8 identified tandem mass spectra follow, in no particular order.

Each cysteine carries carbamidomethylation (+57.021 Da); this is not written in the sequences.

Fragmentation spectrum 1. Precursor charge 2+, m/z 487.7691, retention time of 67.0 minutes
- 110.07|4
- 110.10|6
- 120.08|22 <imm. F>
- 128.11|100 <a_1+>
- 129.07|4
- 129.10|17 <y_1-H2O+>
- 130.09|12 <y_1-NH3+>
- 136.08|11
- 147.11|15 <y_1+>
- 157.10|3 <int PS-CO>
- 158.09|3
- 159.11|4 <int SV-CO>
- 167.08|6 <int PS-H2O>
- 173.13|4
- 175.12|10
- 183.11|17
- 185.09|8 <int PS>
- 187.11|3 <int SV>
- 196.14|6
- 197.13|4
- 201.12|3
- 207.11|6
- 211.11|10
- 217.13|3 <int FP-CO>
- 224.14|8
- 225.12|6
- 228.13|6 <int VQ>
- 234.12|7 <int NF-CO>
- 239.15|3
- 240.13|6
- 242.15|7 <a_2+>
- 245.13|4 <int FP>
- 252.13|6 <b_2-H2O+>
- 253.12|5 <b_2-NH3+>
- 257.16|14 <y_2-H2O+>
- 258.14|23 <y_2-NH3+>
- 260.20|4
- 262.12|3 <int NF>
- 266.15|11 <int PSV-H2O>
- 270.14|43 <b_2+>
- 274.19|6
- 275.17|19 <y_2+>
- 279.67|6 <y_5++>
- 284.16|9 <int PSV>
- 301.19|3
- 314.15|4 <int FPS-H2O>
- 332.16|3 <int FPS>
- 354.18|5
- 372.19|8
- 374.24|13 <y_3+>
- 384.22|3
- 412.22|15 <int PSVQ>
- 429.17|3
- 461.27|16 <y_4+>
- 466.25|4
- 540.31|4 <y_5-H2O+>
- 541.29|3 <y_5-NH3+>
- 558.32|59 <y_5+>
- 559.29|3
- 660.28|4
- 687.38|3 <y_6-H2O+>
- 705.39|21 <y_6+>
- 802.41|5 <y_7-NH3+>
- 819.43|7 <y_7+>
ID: [+42.0106]-LNFPSVQK
Estimated probability: 99%
PTMs: acetylation on the N-terminus; Precursor error: +0.4 ppm; Backbone bonds with an ion: 7 of 7

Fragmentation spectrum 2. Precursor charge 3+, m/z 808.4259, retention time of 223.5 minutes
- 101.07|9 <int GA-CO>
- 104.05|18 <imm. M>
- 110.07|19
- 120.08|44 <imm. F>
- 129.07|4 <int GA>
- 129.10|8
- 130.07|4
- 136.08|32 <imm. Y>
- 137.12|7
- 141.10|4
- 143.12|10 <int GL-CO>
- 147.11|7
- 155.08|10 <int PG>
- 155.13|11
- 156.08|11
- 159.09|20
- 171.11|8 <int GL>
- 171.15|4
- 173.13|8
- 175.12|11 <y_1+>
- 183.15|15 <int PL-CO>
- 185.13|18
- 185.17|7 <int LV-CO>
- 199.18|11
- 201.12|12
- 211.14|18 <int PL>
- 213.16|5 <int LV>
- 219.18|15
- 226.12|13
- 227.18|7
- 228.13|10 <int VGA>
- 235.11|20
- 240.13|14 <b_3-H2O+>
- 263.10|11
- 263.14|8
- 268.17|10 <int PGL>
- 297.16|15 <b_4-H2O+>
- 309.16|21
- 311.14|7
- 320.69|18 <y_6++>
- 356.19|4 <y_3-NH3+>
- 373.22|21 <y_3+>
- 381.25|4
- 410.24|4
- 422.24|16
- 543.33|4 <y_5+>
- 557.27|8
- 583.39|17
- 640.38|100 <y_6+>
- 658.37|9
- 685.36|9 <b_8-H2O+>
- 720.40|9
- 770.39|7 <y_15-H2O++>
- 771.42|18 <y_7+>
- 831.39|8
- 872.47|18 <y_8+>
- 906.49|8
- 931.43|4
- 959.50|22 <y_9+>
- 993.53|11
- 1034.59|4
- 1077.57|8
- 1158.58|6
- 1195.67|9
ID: ASVGAGFLYPLVGTMSTMPGLPTR
Estimated probability: 90%
PTMs: none; Precursor error: +7.0 ppm; Backbone bonds with an ion: 7 of 23

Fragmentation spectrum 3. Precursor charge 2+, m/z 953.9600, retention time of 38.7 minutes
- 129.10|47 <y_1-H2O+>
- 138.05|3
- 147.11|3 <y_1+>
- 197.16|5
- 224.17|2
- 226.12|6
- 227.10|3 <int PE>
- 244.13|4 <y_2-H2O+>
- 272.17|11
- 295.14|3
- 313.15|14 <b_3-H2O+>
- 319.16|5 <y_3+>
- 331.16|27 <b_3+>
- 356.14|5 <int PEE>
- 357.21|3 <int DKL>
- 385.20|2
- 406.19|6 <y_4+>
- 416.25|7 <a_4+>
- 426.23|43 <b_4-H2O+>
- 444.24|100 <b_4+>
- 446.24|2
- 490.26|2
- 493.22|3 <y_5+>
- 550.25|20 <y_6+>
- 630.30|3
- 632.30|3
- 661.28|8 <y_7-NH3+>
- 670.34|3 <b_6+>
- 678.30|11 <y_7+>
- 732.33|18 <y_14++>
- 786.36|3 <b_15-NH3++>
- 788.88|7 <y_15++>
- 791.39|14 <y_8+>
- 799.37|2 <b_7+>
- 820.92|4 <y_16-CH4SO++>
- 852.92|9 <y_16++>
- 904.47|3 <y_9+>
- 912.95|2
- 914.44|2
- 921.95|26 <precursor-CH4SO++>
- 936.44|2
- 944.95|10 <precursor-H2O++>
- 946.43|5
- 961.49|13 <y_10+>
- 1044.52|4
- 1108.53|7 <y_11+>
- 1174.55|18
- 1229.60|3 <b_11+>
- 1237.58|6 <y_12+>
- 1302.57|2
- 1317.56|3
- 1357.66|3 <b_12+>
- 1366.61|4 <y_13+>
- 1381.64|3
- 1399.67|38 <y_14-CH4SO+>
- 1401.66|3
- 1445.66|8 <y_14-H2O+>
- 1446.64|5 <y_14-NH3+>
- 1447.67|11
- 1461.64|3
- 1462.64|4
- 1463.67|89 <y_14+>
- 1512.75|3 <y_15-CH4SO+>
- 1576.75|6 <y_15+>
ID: SDKLPEEM[+15.9949]GLLQGSSGDK
Estimated probability: 99%
PTMs: oxidation on M8; Precursor error: +3.4 ppm; Backbone bonds with an ion: 15 of 17

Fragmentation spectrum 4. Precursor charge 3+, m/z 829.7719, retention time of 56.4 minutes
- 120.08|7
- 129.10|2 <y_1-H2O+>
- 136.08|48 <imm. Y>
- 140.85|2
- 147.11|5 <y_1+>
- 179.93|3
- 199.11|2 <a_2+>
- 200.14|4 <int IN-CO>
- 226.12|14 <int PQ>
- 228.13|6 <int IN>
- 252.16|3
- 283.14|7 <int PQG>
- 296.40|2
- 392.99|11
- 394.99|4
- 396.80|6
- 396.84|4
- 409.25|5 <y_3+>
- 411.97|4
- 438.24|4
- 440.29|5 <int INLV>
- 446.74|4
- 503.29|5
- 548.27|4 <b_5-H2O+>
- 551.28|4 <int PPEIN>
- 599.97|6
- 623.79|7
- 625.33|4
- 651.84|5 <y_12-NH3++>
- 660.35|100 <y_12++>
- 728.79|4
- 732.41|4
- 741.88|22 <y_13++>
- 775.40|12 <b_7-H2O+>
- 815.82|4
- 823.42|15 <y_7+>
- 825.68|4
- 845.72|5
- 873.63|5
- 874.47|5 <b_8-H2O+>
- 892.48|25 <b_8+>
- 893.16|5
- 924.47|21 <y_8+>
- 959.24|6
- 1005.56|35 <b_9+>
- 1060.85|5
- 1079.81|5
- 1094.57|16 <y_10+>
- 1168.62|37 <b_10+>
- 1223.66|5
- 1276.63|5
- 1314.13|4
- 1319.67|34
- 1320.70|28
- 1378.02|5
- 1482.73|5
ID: EPPEINLVLYPQGLTGEEVYVK
Estimated probability: 90%
PTMs: none; Precursor error: -0.2 ppm; Backbone bonds with an ion: 8 of 21

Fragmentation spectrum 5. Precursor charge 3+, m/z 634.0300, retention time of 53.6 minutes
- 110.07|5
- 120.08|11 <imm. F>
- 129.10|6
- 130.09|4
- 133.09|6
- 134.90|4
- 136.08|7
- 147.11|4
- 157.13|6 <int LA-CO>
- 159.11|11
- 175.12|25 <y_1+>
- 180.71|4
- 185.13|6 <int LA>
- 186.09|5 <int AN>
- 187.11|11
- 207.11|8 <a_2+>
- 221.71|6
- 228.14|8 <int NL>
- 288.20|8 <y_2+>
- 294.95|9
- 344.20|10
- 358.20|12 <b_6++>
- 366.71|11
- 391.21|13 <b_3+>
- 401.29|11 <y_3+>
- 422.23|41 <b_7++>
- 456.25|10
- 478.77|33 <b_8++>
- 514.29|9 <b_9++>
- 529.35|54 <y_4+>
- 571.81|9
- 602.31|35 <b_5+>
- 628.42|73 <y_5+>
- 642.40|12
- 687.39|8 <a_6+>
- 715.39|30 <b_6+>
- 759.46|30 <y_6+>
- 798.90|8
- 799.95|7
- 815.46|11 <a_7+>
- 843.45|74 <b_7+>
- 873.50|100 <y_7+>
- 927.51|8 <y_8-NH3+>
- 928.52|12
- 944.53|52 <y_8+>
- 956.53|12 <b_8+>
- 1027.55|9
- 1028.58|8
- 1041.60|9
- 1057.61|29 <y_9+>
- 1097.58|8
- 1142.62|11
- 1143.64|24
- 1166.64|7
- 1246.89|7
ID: SFRPNLQLANMVQIIR
Estimated probability: 99%
PTMs: none; Precursor error: +8.9 ppm; Backbone bonds with an ion: 12 of 15

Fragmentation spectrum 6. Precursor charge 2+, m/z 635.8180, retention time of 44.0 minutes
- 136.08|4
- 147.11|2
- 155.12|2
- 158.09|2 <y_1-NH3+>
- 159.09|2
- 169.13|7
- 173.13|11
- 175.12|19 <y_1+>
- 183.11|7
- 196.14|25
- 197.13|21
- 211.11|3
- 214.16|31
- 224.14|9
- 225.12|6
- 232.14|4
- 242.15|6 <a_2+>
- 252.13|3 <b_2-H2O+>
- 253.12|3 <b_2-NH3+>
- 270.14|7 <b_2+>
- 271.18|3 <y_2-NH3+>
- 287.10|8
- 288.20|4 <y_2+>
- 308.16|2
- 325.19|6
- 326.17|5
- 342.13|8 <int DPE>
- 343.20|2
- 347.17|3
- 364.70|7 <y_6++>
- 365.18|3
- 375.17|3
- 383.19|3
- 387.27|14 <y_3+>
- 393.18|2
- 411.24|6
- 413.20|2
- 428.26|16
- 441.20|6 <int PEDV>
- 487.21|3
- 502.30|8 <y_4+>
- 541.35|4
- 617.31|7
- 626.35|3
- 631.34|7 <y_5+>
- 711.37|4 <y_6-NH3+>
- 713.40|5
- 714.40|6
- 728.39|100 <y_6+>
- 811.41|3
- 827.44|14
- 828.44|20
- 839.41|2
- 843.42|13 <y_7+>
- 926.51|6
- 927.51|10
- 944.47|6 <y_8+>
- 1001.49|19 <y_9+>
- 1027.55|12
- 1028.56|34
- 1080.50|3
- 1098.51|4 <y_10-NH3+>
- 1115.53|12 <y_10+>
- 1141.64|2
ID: [+42.0106]-LNGTDPEDVIR
Estimated probability: 99%
PTMs: acetylation on the N-terminus; Precursor error: +1.1 ppm; Backbone bonds with an ion: 10 of 10

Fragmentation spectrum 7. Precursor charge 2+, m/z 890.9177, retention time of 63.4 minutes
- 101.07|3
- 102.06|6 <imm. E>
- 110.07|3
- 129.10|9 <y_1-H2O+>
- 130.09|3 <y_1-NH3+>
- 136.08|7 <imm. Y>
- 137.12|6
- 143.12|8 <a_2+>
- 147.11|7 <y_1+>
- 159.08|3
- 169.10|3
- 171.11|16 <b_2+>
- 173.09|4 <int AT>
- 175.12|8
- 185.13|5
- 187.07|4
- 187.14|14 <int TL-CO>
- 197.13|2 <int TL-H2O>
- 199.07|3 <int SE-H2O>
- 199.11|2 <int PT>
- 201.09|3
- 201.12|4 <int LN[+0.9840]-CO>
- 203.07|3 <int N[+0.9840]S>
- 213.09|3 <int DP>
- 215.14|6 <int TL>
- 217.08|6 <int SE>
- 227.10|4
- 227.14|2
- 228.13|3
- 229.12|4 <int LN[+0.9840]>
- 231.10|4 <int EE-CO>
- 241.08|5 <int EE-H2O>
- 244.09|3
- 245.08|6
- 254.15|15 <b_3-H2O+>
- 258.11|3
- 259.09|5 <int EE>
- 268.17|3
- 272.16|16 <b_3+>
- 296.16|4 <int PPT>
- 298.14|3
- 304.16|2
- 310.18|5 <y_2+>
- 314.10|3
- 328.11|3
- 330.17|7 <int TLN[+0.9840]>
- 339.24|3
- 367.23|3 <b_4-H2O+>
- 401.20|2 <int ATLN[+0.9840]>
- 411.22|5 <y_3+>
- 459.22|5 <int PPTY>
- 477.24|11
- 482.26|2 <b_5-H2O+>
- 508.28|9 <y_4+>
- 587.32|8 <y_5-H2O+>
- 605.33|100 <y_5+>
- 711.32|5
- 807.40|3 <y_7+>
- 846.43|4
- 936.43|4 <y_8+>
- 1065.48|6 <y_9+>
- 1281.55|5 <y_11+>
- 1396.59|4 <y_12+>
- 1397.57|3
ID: VATLN[+0.9840]SEEESDPPTYK
Estimated probability: 98%
PTMs: deamidation on N5; Precursor error: +8.9 ppm; Backbone bonds with an ion: 12 of 15

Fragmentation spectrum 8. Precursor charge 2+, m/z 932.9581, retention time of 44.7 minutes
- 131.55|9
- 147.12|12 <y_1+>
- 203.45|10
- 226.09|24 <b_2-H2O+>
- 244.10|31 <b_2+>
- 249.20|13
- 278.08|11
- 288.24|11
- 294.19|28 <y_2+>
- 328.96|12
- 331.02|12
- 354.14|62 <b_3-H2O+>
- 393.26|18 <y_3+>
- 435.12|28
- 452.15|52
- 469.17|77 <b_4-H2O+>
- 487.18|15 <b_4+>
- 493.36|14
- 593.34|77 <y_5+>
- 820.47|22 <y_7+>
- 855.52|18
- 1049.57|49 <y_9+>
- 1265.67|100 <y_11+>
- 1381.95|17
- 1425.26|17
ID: ENQDIN[+0.9840]TTQNIAEVFK
Estimated probability: 98%
PTMs: deamidation on N6; Precursor error: +8.9 ppm; Backbone bonds with an ion: 9 of 15

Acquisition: The sample under study is from Homo sapiens. Digested with trypsin. Spectra were acquired by HCD fragmentation.